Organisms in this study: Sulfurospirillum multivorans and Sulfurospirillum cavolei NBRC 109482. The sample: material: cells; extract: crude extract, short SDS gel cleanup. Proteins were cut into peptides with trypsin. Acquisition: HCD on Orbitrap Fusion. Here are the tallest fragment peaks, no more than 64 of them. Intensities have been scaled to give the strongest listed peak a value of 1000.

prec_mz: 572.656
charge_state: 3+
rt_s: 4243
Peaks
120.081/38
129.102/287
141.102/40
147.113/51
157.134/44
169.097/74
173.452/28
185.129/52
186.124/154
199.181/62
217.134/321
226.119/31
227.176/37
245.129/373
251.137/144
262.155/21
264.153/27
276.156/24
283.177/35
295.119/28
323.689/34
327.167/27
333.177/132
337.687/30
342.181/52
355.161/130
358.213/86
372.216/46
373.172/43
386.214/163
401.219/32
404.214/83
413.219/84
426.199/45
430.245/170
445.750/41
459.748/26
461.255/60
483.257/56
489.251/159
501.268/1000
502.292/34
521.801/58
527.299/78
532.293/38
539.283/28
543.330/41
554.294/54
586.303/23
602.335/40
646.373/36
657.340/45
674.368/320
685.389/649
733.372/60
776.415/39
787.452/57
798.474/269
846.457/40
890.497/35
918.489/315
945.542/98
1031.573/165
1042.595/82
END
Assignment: GKPFPFPFIIAPAGEK
Reliability: 0.99
Monoisotopic mass: 1714.9447 Da | Intensity explained: 90% | Neutral mass: 1714.946 Da | Residues the ladder does not order: G1-K2, I10-A11
What each peak is:
120.081 → immonium F
129.102 → y1-18
147.113 → y1
157.134 → int. IA-28
169.097 → b2-17
185.129 → int. IA
186.124 → b2
199.181 → int. II-28
217.134 → int. PF-28
226.119 → int. PAG
227.176 → int. II
245.129 → int. PF
251.137 → y5(2+)
264.153 → b5(2+)
276.156 → y2
283.177 → b3
333.177 → y3
337.687 → b6(2+)
342.181 → int. PFP
355.161 → int. PAGE
358.213 → int. PFI
386.214 → b7(2+)
404.214 → y4
413.219 → b4-17
430.245 → b4
459.748 → b8(2+)
483.257 → y5-18
489.251 → int. PFPF
501.268 → y5
521.801 → y10(2+)
527.299 → b5
554.294 → y6-18
586.303 → int. PFPFP
602.335 → int. PFPFI
646.373 → a6
657.340 → b6-17
674.368 → b6
685.389 → y7
733.372 → int. PFPFPF
776.415 → b15-18(2+)
798.474 → y8
890.497 → a8
918.489 → b8
945.542 → y9
1031.573 → b9
1042.595 → y10